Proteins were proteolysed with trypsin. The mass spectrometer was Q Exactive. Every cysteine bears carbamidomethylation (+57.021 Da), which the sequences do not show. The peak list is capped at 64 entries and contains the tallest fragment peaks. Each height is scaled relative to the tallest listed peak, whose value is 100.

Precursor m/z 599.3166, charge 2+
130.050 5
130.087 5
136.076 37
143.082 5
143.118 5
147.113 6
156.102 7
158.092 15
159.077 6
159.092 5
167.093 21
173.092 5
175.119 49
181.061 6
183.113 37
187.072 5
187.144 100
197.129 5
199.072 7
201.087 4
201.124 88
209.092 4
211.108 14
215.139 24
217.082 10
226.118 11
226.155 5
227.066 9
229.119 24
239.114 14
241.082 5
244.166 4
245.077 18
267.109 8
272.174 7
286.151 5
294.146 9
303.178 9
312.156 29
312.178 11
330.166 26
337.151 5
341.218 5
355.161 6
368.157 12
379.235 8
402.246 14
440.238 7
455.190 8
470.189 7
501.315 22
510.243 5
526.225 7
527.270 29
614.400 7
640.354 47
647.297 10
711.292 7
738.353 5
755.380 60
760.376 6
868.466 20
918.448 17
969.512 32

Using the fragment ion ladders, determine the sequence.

The precursor, m/z 599.3166 with charge state 2+, has neutral mass 1196.619 Da.

y ladder (C-terminus first), start = water + proton (19.018):
y1 175.119: +156.101 = R
y2 312.178: +137.059 = H
y3 440.238: +128.060 = Q
y4 527.270: +87.032 = S
y5 640.354: +113.084 = L/I
y6 755.380: +115.026 = D
y7 868.466: +113.086 = L/I
y8 969.512: +101.046 = T
Subtract the last y ion from the whole peptide (MH+): 228.11 = a gap, perhaps D + L/I, or E + V

b series, reading in from the N-terminus, initial value a proton (1.007):
b2 229.119: +228.112 = a gap, perhaps D + L/I, or E + V, or M + P
b3 330.166: +101.047 = T

Result: (228.112 Da)TLDLSQHR, incomplete where a mass is shown. I and L are not distinguished.

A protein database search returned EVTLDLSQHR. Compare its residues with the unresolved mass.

Gap 228.112 -> EV (228.111)
Whole peptide: calculated 1196.615 Da, measured 1196.619.

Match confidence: secure
Identified fragments: 175.119 = y1 | 312.178 = y2 | 440.238 = y3 | 527.270 = y4 | 640.354 = y5 | 755.380 = y6 | 868.466 = y7 | 969.512 = y8 | 229.119 = b2 | 330.166 = b3 | 158.092 = y1-NH3 | 510.243 = y4-NH3 | 738.353 = y6-NH3 | 211.108 = b2-H2O | 312.156 = b3-H2O | 201.124 = a2 | 187.144 = TL-CO internal | 197.129 = TL-H2O internal | 215.139 = TL internal